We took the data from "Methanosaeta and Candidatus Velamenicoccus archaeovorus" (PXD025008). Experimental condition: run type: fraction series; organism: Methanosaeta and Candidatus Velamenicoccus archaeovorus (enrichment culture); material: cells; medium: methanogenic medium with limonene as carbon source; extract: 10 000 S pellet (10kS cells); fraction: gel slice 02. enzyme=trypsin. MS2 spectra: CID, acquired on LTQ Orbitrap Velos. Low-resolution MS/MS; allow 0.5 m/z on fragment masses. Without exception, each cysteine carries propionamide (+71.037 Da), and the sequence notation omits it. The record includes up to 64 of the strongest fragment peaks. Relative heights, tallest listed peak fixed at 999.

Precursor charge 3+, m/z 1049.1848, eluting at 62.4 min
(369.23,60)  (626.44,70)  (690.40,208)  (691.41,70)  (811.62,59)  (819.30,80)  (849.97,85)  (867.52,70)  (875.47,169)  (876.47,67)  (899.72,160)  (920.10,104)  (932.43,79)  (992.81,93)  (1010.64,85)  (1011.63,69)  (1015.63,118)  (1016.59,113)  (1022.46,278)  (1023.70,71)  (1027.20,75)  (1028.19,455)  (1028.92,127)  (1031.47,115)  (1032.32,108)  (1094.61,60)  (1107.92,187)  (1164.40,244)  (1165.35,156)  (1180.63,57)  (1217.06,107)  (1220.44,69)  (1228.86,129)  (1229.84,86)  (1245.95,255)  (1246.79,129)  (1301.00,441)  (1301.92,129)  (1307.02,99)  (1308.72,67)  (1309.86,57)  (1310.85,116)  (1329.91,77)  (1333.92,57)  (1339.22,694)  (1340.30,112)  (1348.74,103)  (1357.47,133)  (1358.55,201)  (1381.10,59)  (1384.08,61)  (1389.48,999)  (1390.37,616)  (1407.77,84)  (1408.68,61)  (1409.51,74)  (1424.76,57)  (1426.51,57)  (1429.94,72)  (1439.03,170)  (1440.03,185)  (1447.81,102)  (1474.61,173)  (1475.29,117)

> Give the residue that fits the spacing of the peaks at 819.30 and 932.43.
That is a gap of 113.13, so it matches leucine or isoleucine (L/I) (residue mass 113.08).

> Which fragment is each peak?
690.40 -> y6, 875.47 -> y8, 1022.46 -> y9, 1180.63 -> y11, 1308.72 -> y12, 849.97 -> y15 2+, 899.72 -> y16 2+, 992.81 -> y18 2+, 1107.92 -> y20 2+, 1245.95 -> y22 2+, 1389.48 -> y25 2+, 1439.03 -> y26 2+, 1474.61 -> y27 2+, 1015.63 -> y28 3+, 369.23 -> b4, 819.30 -> b8, 932.43 -> b9, 1348.74 -> b13, 1447.81 -> b14, 1027.20 -> b19 2+, 1228.86 -> b23 2+, 1333.92 -> b25 2+, 1164.40 -> y21 2+ or b22 2+, 691.41 -> y6 13C, 876.47 -> y8 13C, 1309.86 -> y12 13C

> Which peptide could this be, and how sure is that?
  TPAVTGEYLETADVKFDQSAFGQPIVSM(ox)K | 0.99

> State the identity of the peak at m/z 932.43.
The peak at m/z 932.43 is b9: the first 9 residues (TPAVTGEYL), charge 1+.

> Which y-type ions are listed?
y6, y8, y9, y11, y12, y15, y16, y18, y20, y22, y25, y26, y27 and y28.